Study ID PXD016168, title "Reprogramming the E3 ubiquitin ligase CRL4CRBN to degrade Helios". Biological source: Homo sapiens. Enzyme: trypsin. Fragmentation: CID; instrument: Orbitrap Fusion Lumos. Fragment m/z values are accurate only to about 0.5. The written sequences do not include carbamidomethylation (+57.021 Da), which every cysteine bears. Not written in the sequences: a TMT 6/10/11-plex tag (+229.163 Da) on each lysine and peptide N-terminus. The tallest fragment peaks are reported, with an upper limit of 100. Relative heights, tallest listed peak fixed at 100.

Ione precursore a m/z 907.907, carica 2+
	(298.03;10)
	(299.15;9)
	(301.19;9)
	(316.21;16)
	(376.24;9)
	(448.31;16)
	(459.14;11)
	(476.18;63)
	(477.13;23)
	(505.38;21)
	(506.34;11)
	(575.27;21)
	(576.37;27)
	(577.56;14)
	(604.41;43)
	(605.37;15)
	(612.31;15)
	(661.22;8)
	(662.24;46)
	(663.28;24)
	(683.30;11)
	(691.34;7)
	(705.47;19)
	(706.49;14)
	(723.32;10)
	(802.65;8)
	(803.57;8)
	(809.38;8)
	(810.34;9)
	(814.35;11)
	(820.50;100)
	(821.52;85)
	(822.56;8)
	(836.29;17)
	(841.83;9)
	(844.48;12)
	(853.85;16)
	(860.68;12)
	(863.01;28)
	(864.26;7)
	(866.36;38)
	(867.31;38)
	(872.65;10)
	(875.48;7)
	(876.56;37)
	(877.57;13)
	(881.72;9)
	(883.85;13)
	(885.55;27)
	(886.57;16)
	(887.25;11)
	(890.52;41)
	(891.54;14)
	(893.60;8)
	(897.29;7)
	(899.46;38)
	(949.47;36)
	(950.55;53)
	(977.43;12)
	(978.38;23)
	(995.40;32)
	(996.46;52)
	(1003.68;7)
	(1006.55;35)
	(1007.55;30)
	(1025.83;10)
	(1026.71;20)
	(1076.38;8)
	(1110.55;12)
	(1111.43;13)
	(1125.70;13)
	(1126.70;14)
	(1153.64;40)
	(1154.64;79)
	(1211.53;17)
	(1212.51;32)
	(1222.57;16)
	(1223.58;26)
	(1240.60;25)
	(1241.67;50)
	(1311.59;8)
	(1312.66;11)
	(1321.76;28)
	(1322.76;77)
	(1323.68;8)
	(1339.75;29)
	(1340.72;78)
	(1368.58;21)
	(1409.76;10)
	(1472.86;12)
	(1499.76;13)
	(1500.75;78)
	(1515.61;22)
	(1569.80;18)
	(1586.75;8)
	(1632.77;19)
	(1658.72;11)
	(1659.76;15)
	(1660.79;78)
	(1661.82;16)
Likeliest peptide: AFGVTDEGFSVCCH, secure
Modifications: only the fixed ones; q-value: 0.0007; Protein: DNA polymerase delta catalytic subunit (POLD1, P28340); Position in protein: 127-140; Observed mass: 1813.799 Da; Specificity: one end was not made by the enzyme
Marked peaks: y2 at 316.21, y3 at 476.18, y4 at 575.27, y5 at 662.24, y6 at 809.38, y7 at 866.36, y8 at 995.40, y9 at 1110.55, y10 at 1211.53, b1 at 301.19, b2 at 448.31, b3 at 505.38, b4 at 604.41, b5 at 705.47, b6 at 820.50, b7 at 949.47, b8 at 1006.55, b9 at 1153.64, b10 at 1240.60, b11 at 1339.75, b12 at 1499.76, b13 at 1659.76, y2-H2O at 298.03, y8-H2O at 977.43, b6-H2O at 802.65, b10-H2O at 1222.57, b11-H2O at 1321.76, a4 at 576.37, a11 at 1311.59, y3 iso1 at 477.13, b4 iso1 at 605.37, y5 iso1 at 663.28